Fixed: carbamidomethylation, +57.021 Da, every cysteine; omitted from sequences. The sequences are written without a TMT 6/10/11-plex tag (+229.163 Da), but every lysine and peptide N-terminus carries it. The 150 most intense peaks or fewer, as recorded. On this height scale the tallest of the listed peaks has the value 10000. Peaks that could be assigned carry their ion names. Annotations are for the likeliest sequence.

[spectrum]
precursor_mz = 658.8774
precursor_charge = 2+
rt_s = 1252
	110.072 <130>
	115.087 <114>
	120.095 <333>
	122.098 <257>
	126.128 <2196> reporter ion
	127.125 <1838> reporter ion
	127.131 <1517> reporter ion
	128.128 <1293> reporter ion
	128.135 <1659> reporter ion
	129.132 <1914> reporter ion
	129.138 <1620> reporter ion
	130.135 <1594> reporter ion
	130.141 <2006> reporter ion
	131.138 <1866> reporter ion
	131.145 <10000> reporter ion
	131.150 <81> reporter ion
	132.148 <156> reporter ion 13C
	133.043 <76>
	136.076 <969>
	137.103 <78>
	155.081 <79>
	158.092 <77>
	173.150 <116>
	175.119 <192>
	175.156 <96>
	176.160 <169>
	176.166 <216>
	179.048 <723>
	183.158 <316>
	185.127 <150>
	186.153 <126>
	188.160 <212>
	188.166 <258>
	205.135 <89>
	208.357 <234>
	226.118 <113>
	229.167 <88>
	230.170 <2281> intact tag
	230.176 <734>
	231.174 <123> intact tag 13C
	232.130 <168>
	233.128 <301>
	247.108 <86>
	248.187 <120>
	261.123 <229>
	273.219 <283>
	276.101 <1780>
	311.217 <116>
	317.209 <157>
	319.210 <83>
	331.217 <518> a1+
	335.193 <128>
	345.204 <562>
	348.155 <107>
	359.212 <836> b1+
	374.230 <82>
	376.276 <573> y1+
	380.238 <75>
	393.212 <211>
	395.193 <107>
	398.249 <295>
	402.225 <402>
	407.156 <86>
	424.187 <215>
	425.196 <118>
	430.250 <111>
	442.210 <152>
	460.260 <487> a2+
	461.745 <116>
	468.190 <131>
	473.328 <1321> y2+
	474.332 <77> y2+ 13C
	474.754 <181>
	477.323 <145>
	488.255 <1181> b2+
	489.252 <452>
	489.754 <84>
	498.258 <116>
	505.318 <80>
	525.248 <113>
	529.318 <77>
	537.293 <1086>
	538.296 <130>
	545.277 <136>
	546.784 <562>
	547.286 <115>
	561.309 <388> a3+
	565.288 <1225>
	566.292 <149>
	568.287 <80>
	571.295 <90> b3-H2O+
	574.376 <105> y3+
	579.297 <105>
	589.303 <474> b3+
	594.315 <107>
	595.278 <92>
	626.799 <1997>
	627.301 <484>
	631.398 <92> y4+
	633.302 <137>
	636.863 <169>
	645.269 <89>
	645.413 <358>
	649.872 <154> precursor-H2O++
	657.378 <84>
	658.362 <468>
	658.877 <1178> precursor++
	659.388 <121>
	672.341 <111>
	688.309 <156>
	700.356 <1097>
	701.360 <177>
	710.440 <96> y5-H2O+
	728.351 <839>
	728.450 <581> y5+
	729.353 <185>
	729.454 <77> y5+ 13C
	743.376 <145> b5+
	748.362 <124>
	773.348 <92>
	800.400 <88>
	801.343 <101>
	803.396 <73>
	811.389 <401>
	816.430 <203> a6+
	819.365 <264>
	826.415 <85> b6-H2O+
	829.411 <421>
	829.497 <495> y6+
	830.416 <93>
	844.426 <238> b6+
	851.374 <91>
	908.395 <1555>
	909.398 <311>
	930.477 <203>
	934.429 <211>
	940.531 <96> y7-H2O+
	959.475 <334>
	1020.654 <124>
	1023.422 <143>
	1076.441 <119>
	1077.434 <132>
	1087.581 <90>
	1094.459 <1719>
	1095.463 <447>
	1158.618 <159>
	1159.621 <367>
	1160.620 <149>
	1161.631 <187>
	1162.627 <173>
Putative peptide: EETPGTPK
Estimated probability: 99%
Could also be: n/a
Mods: only the fixed ones; Mass error: +1.0 ppm; Intensity explained: 55%; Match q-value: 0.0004; Organism: Homo sapiens; Observed mass: 1315.740 Da; Residues the ladder does not order: none

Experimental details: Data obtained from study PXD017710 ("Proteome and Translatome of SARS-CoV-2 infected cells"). Sample origin: Homo sapiens. The sample: run type: fraction series; material: cells; fraction: 2. Protein cleavage by trypsin. For these measurements the instrument was Q Exactive HF and fragmentation was done by HCD.